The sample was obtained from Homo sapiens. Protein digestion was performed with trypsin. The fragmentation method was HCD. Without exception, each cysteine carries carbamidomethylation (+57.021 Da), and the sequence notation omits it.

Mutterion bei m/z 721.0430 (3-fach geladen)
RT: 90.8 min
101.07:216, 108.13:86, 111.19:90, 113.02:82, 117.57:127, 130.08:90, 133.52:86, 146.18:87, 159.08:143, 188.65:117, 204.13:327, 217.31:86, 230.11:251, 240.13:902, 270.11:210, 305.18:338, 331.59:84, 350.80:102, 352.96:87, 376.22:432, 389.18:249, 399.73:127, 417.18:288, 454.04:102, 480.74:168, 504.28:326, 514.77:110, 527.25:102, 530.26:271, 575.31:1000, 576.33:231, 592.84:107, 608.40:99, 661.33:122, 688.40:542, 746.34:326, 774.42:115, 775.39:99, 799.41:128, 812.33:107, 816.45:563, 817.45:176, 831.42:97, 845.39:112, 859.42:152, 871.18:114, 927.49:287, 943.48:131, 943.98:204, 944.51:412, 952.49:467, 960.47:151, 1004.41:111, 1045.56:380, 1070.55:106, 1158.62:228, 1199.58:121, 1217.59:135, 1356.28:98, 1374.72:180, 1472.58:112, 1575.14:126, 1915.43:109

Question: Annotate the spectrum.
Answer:
575.31	y6
240.13	b3-H2O
816.45	y8
688.40	y7
952.49	y18 2+
376.22	y4
944.51	y9
1045.56	y10
305.18	y3
204.13	y2
504.28	y5
417.18	internal PDGF
927.49	y9-NH3
530.26	internal PDGFL
230.11	internal TQ
101.07	imm Q
270.11	internal PDG
943.98	y18-NH3 2+
1374.72	y13
159.08	b2
1217.59	b12
943.48	y18-H2O 2+
399.73	y8-H2O 2+
1199.58	b12-H2O
514.77	y10-NH3 2+
527.25	b6
130.08	y1-NH3

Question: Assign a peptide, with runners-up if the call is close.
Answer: ASVPDGFLSELTQQLAQATGK (confident)

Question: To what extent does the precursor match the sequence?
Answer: The mass error is +0.4 ppm, as the calculated m/z is 721.0427.